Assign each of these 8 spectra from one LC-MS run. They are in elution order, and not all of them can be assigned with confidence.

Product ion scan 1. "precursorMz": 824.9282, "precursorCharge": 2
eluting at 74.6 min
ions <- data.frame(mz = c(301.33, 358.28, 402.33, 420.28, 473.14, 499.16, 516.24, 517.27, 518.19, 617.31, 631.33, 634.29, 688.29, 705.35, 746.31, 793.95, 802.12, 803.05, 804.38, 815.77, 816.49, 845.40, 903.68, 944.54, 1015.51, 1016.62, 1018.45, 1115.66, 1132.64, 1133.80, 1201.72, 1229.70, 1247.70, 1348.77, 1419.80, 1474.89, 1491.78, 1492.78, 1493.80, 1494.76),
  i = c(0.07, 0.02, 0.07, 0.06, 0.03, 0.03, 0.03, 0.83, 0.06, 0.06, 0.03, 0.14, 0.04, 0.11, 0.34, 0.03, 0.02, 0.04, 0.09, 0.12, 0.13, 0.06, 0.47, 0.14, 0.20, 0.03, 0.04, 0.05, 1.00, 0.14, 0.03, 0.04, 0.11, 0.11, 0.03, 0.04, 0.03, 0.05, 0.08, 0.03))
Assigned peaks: 634.29: y5, 705.35: y6, 804.38: y7, 903.68: y8, 1018.45: y9, 1132.64: y10, 1247.70: y11, 1348.77: y12, 301.33: b1, 402.33: b2, 517.27: b3, 631.33: b4, 746.31: b5, 845.40: b6, 944.54: b7, 1015.51: b8, 1474.89: b12, 617.31: y5-NH3, 688.29: y6-NH3, 1115.66: y10-NH3, 1229.70: y11-H2O, 499.16: b3-H2O, 815.77: p-H2O 2+, 518.19: b3 iso1, 1016.62: b8 iso1, 1133.80: y10 iso1
Call: (tmt)-ATN(deam)NDVVAPYAQR - fairly high, 90%; else (tmt)-ATNN(deam)DVVAPYAQR - very low, 5%
Mass error: -0.1 ppm; Intensity explained: 88%

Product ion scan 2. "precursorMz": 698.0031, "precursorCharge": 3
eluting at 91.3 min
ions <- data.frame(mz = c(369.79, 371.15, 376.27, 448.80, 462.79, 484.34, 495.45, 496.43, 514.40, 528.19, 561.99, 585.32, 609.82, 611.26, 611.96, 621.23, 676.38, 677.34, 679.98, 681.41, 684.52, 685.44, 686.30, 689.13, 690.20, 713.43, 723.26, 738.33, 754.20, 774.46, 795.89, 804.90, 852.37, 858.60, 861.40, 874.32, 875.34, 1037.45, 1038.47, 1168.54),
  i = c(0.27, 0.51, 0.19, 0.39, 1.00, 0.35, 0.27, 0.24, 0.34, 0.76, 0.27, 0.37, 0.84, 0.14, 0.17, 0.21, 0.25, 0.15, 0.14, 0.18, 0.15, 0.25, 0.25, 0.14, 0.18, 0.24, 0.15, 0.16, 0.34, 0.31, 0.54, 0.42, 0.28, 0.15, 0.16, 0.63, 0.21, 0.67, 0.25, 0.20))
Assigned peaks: 371.15: y3, 484.34: y4, 585.32: y5, 874.32: y7, 1037.45: y8, 1168.54: y9, 495.45: b2, 738.33: b4, 369.79: b4 2+, 462.79: b5 2+, 528.19: b6 2+, 609.82: b7 2+, 690.20: b8 2+, 754.20: b9 2+, 804.90: b10 2+, 861.40: b11 2+, 795.89: b10-H2O 2+, 852.37: b11-H2O 2+, 875.34: y7 iso1
Call: (tmt)-QHENWMYC(cam)Q(deam)TLPVR - high, 99%
Mass error: +0.3 ppm; Intensity explained: 64%

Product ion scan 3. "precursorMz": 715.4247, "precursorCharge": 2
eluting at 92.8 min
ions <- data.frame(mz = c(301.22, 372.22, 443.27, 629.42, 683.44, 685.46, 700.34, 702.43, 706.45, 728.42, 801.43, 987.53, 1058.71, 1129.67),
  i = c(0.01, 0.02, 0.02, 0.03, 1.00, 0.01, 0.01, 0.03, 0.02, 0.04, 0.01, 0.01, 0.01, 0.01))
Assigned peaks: 702.43: y6, 1129.67: y11, 301.22: b1, 372.22: b2, 443.27: b3, 629.42: b5, 728.42: b6, 706.45: p-H2O 2+
Call: (tmt)-AAASVVPLVM(ox)AR - fairly high, 90%
Mass error: +1.6 ppm; Intensity explained: 13%; Termini: one end was not made by the enzyme

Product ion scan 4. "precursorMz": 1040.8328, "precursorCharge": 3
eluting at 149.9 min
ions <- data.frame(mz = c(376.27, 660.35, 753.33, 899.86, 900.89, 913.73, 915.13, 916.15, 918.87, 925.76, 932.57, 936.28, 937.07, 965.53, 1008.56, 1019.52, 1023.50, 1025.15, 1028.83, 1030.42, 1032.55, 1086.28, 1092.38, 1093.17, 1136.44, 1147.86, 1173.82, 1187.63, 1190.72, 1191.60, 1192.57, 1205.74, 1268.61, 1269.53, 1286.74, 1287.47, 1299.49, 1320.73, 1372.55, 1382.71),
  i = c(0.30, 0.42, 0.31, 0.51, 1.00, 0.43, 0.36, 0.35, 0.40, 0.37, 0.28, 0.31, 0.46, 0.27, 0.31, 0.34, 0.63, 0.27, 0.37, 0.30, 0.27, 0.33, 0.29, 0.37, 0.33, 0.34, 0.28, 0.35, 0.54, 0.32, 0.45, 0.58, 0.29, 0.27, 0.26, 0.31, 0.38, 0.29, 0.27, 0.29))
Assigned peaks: 1008.56: y10, 1136.44: y11, 1320.73: y13, 1187.63: b9, 1286.74: b10, 900.89: b15 2+, 936.28: b16 2+, 1092.38: b19 2+, 1287.47: b23 2+, 1268.61: b10-H2O, 1269.53: b10-H2O iso1
Call: (tmt)-GFAYAEFATVEDAQAALQAM(ox)N(deam)GADISGR - medium, 80%; else another sequence or form - very low, 20%

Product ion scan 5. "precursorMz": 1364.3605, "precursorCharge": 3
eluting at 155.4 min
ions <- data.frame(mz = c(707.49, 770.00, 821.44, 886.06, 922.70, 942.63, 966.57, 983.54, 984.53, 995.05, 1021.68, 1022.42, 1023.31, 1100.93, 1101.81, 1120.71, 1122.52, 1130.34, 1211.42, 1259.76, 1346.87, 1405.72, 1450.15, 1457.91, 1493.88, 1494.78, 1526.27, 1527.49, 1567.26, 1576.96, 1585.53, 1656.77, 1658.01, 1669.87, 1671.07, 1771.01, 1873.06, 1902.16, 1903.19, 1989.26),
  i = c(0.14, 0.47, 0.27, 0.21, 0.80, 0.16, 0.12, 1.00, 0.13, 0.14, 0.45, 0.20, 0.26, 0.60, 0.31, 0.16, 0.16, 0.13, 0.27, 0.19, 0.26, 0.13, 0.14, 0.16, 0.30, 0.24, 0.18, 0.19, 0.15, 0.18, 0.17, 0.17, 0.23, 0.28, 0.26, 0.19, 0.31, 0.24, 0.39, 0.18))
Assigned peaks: 707.49: y4, 821.44: y5, 922.70: y6, 1021.68: y7, 1120.71: y8, 1493.88: y12, 1656.77: y13, 1873.06: y15, 1023.31: y17 2+, 1211.42: y21 2+, 983.54: b8, 1457.91: b12, 1669.87: b14, 1771.01: b15, 886.06: b15 2+, 1902.16: b16, 1989.26: b17, 995.05: b17 2+, 966.57: b8-NH3, 1100.93: b20-H2O 2+, 1526.27: b28-H2O 2+, 984.53: b8 iso1, 1494.78: y12 iso1
Call: (tmt)-AAAPENSLPLYTVLTMSGTASEYNN(deam)GSVVTNTETK(tmt) picked at isotope +1 - medium, 75%; else (tmt)-AAAPENSLPLYTVLTMSGTASEYN(deam)NGSVVTNTETK(tmt) picked at isotope +1 - very low, 15%

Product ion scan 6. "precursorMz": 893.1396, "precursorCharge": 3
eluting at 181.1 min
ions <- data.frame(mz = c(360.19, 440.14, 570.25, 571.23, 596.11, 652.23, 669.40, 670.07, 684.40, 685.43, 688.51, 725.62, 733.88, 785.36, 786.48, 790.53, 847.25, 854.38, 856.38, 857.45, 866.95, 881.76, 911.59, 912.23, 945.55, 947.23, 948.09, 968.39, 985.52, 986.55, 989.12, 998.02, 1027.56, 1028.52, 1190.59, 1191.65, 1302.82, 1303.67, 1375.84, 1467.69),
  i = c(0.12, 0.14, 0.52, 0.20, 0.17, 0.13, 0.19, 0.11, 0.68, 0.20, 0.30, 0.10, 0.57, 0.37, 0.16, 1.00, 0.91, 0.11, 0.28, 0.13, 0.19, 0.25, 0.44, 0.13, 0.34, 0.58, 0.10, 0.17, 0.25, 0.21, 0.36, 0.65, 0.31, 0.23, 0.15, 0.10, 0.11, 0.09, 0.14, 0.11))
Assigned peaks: 360.19: y3, 570.25: y5, 684.40: y6, 785.36: y7, 856.38: y8, 985.52: y9, 1027.56: b8, 1190.59: b9, 669.40: b10 2+, 733.88: b11 2+, 790.53: b12 2+, 847.25: b13 2+, 911.59: b14 2+, 947.23: b15 2+, 968.39: y9-NH3, 571.23: y5 iso1, 685.43: y6 iso1, 786.48: y7 iso1, 857.45: y8 iso1, 1028.52: b8 iso1, 1191.65: b9 iso1
Call: (tmt)-GLVDDANIYFQ(deam)LLEATNPIANR - medium, 65%; else (tmt)-GLVDDAN(deam)IYFQLLEATNPIANR - very low, 20%; else another sequence or form - very low, 15%

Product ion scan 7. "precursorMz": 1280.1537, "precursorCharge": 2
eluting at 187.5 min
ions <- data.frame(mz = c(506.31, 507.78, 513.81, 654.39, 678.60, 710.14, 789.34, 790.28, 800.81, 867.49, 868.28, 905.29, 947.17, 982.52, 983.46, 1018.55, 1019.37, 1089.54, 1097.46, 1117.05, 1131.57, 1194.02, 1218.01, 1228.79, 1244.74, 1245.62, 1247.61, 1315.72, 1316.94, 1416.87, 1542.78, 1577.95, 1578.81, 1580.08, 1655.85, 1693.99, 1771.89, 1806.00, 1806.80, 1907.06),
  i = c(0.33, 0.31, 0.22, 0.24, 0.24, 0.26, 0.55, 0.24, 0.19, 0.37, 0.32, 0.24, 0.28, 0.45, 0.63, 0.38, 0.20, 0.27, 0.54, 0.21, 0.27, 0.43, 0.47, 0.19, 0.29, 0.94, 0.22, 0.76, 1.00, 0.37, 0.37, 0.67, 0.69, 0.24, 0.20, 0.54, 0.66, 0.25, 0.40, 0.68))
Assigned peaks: -
Call: unassigned

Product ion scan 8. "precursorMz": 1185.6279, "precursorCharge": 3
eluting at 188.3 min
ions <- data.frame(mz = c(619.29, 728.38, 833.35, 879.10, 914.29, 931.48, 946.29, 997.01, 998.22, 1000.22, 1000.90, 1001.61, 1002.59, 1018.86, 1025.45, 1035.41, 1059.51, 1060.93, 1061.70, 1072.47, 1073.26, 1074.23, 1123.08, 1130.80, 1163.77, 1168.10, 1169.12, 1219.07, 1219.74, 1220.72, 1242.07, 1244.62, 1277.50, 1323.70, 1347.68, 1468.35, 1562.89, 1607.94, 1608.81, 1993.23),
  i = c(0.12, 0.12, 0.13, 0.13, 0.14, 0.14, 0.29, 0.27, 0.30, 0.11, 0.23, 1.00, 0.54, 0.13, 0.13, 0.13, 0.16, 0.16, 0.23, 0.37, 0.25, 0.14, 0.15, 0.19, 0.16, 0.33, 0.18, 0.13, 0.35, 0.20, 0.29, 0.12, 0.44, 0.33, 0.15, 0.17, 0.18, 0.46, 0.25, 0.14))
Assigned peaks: 619.29: y3, 833.35: y5, 1001.61: y7, 1072.47: y8, 1219.74: y9, 1607.94: b11, 1993.23: b15, 997.01: b15 2+, 1025.45: b16 2+, 1060.93: b17 2+, 1168.10: b19 2+, 1242.07: b20 2+, 1277.50: b21 2+, 1468.35: b25 2+, 931.48: b14-H2O 2+, 1002.59: y7 iso1, 1220.72: y9 iso1, 1608.81: b11 iso1
Call: (tmt)-WIEC(cam)DYIITALGSQIGADVFAPATIDQK(tmt) picked at isotope +1 - fairly high, 90%
Intensity explained: 58%

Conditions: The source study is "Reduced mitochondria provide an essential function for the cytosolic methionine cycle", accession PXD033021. The specimen is from Paratrimastix pyriformis. Sample details: material: cells; tmt channels: differential centrifugation subcellular fractions (LOPIT). The protease used was trypsin. These are CID spectra acquired on Orbitrap Fusion. Fragments were measured at unit resolution, so match them within 0.5 m/z.